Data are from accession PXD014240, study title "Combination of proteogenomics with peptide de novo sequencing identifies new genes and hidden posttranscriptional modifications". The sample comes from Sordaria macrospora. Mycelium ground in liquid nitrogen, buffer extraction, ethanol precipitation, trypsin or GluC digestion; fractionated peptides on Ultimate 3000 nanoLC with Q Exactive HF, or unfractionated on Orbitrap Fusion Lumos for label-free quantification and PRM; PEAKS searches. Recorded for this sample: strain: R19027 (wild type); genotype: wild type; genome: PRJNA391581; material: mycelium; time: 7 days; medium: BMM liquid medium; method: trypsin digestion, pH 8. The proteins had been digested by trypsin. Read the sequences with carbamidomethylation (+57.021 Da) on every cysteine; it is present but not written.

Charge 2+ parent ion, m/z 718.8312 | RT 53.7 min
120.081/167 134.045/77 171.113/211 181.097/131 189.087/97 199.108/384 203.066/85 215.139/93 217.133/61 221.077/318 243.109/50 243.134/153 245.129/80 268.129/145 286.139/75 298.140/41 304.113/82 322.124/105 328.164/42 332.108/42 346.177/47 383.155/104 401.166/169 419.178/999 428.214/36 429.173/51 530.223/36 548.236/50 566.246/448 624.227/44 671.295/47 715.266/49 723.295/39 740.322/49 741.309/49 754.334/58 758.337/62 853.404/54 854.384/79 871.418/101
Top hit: IEANQDTVFPTSD
Confidence: 0.99
Mods: none
Elemental formula: C61H93N15O25
Precursor error: +0.8 ppm
Explained intensity: 90%
Bond coverage: 8 of 12
Species: Sordaria macrospora
Neutral mass: 1435.648 Da
Peaks accounted for: 120.081 imm(F), 134.045 y1, 171.113 internal PT-28, 181.097 internal PT-18, 189.087 internal TS, 199.108 internal PT, 203.066 y2-18, 215.139 a2, 217.133 internal FP-28, 221.077 y2, 243.109 internal NQ, 243.134 b2, 245.129 internal FP, 268.129 internal PTS-18, 286.139 internal PTS, 304.113 y3-18, 322.124 y3, 328.164 internal FPT-18, 346.177 internal FPT, 401.166 y4-18, 419.178 y4, 428.214 b4, 429.173 internal ANQD, 548.236 y5-18, 566.246 y5, 671.295 b6, 754.334 b7-18, 853.404 b8-18, 854.384 b8-17, 871.418 b8